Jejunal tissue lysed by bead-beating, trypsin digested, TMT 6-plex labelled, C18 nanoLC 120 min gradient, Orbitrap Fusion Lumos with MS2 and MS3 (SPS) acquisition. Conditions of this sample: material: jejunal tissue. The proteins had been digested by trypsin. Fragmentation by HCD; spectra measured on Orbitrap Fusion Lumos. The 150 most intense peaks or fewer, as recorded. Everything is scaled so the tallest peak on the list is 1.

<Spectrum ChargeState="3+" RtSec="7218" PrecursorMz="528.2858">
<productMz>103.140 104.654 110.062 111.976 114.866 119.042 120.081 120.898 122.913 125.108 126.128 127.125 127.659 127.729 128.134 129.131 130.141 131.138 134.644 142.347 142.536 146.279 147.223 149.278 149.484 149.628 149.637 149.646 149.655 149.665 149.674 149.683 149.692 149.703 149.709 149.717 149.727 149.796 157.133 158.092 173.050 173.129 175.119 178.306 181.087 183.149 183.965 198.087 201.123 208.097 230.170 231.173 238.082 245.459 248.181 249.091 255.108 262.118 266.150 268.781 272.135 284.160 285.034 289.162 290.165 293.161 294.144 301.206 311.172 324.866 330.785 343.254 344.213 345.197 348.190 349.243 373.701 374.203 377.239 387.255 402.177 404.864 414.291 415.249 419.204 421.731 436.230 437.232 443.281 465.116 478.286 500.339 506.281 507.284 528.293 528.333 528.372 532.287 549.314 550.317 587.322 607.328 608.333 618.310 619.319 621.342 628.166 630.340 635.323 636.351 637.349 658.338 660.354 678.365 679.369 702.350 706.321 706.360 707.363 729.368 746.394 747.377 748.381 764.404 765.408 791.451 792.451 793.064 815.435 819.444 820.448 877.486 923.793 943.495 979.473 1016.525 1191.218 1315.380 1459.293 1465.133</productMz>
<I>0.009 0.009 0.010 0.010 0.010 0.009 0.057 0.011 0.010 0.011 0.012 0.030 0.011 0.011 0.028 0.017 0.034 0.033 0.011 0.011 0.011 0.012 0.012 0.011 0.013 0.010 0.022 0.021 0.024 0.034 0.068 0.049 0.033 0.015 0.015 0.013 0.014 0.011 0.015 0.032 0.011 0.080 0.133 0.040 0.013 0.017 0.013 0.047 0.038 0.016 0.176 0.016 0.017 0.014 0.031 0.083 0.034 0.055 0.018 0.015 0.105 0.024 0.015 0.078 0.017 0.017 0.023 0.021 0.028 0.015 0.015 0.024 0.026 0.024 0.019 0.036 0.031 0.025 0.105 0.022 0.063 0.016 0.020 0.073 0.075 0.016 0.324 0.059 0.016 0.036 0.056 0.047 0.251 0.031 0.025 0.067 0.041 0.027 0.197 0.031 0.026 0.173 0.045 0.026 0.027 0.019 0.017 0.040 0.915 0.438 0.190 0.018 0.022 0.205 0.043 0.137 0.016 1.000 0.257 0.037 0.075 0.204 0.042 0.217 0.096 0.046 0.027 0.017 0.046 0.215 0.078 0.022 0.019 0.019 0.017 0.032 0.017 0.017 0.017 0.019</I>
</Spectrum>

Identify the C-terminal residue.
Residue: arginine (R).

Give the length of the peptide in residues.
11 residues in total.

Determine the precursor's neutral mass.
1581.836 Da = 3 × (m/z − 1.00728).

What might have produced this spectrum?
[+229.1629]-FEEALQSIFNR
Est. probability: 99%

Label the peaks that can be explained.
120.081 is immonium F, 126.128 is tag reporter, 127.125 is tag reporter, 128.134 is tag reporter, 129.131 is tag reporter, 130.141 is tag reporter, 131.138 is tag reporter, 158.092 is y1-NH3+, 173.129 is int. SI-CO, 175.119 is y1+, 201.123 is int. SI, 230.170 is intact tag, 231.173 is intact tag 13C, 262.118 is int. FN, 272.135 is y2-NH3+, 289.162 is y2+, 290.165 is y2+ 13C, 348.190 is int. SIF, 349.243 is a1+, 373.701 is y6-H2O++, 374.203 is y6-H2O++ 13C, 377.239 is b1+, 419.204 is y3-NH3+, 436.230 is y3+, 437.232 is y3+ 13C, 478.286 is a2+, 506.281 is b2+, 507.284 is b2+ 13C, 532.287 is y4-NH3+, 549.314 is y4+, 550.317 is y4+ 13C, 607.328 is a3+, 608.333 is a3+ 13C, 619.319 is y5-NH3+, 635.323 is b3+, 636.351 is y5+, 637.349 is y5+ 13C, 678.365 is a4+, 679.369 is a4+ 13C, 706.360 is b4+, 707.363 is b4+ 13C, 746.394 is y6-H2O+, 747.377 is y6-NH3+, 748.381 is y6-NH3+ 13C, 764.404 is y6+, 765.408 is y6+ 13C, 791.451 is a5+, 792.451 is a5+ 13C, 819.444 is b5+, 820.448 is b5+ 13C, 877.486 is y7+, 1016.525 is b7-H2O+